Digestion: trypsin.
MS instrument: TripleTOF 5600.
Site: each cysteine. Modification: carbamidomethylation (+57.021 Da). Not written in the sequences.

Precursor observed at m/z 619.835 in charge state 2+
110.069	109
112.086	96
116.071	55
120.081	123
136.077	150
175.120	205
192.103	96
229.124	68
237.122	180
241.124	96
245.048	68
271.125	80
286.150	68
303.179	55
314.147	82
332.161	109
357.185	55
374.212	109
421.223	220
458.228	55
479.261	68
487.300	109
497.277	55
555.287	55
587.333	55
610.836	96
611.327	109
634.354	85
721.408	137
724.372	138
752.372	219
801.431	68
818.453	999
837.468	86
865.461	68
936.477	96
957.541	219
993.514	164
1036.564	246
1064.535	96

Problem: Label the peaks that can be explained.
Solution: 175.120 is y1 | 303.179 is y3 | 374.212 is y4 | 487.300 is y5 | 721.408 is y7 | 818.453 is y8 | 421.223 is b3 | 752.372 is b6 | 865.461 is b7 | 936.477 is b8 | 993.514 is b9 | 1064.535 is b10 | 286.150 is y3-17 | 357.185 is y4-17 | 801.431 is y8-17 | 957.541 is y9-17 | 479.261 is y9-17^2+ | 237.122 is a2 | 837.468 is a7 | 1036.564 is a10 | 610.836 is precursor-18^2+ | 611.327 is precursor-17^2+ | 332.161 is int(PSF) | 112.086 is R-17 immonium | 120.081 is F immonium | 136.077 is Y immonium

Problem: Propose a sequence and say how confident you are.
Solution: YTRPSFLAGAR
Conf.: high

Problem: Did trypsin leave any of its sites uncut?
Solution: None were missed.

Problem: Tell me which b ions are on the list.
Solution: b3, b6, b7, b8, b9 and b10.

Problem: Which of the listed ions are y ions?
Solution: y1, y3, y4, y5, y7 and y8.

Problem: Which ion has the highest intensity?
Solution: At m/z 818.453: y8, corresponding to the last 8 residues (PSFLAGAR), charge 1+.